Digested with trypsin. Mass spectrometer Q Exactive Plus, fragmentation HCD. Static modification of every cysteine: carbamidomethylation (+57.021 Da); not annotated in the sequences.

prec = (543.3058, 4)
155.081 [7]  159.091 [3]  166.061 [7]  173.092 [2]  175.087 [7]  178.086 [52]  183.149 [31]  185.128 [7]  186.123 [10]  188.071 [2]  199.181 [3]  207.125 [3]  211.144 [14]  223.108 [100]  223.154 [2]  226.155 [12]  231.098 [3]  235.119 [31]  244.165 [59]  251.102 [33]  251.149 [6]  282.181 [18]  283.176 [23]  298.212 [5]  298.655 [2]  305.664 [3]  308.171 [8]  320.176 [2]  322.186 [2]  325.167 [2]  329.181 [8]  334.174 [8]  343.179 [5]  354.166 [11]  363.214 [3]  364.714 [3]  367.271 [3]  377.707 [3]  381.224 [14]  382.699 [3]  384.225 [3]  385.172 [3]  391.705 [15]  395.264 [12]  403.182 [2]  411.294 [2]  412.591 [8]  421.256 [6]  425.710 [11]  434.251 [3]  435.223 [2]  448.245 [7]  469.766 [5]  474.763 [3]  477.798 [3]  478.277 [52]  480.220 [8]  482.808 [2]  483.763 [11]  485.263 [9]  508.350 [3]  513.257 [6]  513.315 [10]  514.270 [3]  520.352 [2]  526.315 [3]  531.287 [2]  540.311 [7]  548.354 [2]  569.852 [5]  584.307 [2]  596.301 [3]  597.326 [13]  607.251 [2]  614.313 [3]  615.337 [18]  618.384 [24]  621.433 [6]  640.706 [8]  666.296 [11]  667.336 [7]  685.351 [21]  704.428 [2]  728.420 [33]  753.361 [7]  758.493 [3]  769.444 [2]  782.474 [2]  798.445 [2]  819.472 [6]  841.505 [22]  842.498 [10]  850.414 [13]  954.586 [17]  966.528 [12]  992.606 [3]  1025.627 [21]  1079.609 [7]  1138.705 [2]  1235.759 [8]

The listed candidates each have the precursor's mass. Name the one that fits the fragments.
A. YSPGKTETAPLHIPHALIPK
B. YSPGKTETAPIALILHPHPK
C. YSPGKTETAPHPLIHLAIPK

The peptide is YSPGKTETAPIALILHPHPK (B).

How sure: almost certain, 99%
Annotated peaks: PG internal (155.081), TA internal (173.092), PI-CO internal (183.149), IA internal (185.128), GK internal (186.123), HP-CO internal (207.125), PI internal (211.144), a2 (223.108), LH-CO internal (223.154), y2-H2O (226.155), TE internal (231.098), HP internal (235.119), y2 (244.165), b2 (251.102), LH internal (251.149), API internal (282.181), PGK internal (283.176), IAL internal (298.212), y5²⁺ (308.171), y3-H2O (363.214), y6²⁺ (364.714), y3 (381.224), PGKT internal (384.225), PIAL internal (395.264), TETA internal (403.182), IALI internal (411.294), y11³⁺ (412.591), y7²⁺ (421.256), y8²⁺ (477.798), y4 (478.277), LHPH internal (485.263), PIALI internal (508.350), y9²⁺ (513.315), PGKTET internal (614.313), y5 (615.337), y11²⁺ (618.384), PIALIL internal (621.433), y18³⁺ (640.706), y13²⁺ (704.428), y6 (728.420), y15²⁺ (819.472), y7 (841.505), y8 (954.586), y9 (1025.627), y10 (1138.705), y11 (1235.759)